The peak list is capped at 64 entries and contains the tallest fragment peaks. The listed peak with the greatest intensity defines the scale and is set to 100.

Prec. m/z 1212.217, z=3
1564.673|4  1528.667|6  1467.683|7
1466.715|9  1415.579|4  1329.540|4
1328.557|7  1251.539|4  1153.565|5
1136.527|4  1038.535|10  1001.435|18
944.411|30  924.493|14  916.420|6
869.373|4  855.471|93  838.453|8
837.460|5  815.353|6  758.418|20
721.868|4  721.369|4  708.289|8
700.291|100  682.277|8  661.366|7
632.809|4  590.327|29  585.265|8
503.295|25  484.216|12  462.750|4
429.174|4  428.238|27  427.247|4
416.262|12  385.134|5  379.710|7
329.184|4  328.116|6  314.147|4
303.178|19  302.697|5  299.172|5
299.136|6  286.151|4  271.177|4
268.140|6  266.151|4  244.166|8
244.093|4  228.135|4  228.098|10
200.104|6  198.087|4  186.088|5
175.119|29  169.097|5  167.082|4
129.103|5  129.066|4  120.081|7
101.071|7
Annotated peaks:
m/z 175.119: y1 +R
m/z 303.178: y2 +Q
m/z 416.262: y3 +L
m/z 503.295: y4 +S
m/z 590.327: y5 +S
m/z 661.366: y6 +A
m/z 758.418: y7 +P
m/z 379.710: y7 2+
m/z 855.471: y8 +P
m/z 428.238: y8 2+
m/z 1251.539: y11 +DNS[Phospho]
m/z 1564.673: y15
m/z 268.140: b2 +[Gln->pyro-Glu]-QR
m/z 484.216: b4 +TD
m/z 585.265: b5 +T
m/z 700.291: b6 +D
m/z 944.411: b8 +PF
m/z 1001.435: b9 +G
m/z 1415.579: b13
m/z 708.289: b13 2+
m/z 1528.667: b14 +L
m/z 815.353: b15 2+ +T
m/z 286.151: y2-NH3
m/z 837.460: y8-H2O
m/z 838.453: y8-NH3
m/z 924.493: y9-H3PO4
m/z 462.750: y9-H3PO4 2+
m/z 1038.535: y10-H3PO4
m/z 1153.565: y11-H3PO4
m/z 1466.715: y15-H3PO4
m/z 682.277: b6-H2O
m/z 916.420: a8
m/z 129.066: GA internal
m/z 169.097: PA internal
m/z 186.088: GGA internal
m/z 200.104: AQ internal
m/z 228.135: LGG internal
m/z 244.093: QD internal
m/z 266.151: PPA internal
m/z 299.172: LGGA internal
m/z 314.147: GGAQ internal
m/z 328.116: PDD internal
m/z 329.184: SLQ internal
m/z 385.134: GPDD internal
m/z 429.174: AQDN internal
m/z 101.071: imm Q
m/z 120.081: imm F
Top candidate: [Gln->pyro-Glu]-QRTDTDPFGPDDSLTGSAILGGAQDNS[Phospho]PPASSLQR (confident)
Modified residues: cyclisation to pyroglutamate on the N-terminus and phosphorylation on S27; Formula: C148H233N44O61P; Bonds covered: 19 of 34; Protein match: GYF domain-containing protein (NCU09657, Q7S266); Residues: 398-432; Species: Neurospora crassa

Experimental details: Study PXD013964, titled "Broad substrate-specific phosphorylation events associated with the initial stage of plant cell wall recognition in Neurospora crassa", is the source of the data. Biological source: Neurospora crassa. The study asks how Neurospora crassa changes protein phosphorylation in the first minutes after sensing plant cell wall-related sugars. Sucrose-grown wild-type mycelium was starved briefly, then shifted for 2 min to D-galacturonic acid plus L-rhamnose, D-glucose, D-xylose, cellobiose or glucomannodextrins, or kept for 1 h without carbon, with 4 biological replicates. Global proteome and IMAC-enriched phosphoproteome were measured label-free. Experimental condition: strain: FGSC 2489; genotype: wild type; medium: Vogel's salts, pre-grown on 2% sucrose; treatment: glucomannodextrins; dose: 2 mM; time: 2 minute; extract: IMAC phosphopeptide enrichment. The proteins underwent trypsin digestion. Instrument | Q Exactive.